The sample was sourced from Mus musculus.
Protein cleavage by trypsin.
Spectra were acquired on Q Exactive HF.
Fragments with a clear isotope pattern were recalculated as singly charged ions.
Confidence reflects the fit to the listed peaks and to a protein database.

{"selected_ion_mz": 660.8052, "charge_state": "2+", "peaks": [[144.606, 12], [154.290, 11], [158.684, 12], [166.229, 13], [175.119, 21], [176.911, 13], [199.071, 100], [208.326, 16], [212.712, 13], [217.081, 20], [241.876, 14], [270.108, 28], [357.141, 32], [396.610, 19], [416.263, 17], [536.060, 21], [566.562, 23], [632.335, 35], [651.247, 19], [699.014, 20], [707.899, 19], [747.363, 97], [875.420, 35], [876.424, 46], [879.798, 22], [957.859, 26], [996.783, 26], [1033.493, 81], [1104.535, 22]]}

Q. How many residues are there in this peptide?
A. 13 amino acid residues.

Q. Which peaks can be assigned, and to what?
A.
* 175.119 = y1
* 416.263 = y4
* 632.335 = y6
* 747.363 = y7
* 875.420 = y8
* 1033.493 = y10
* 1104.535 = y11
* 217.081 = b2
* 199.071 = b2-H2O
* 270.108 = b3-H2O
* 357.141 = b4-H2O

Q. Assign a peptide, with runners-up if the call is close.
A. DTASAQDSEGALR
Confidence in the match: almost certain
Alternative assignments: -

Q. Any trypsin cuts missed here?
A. Missed sites: 0.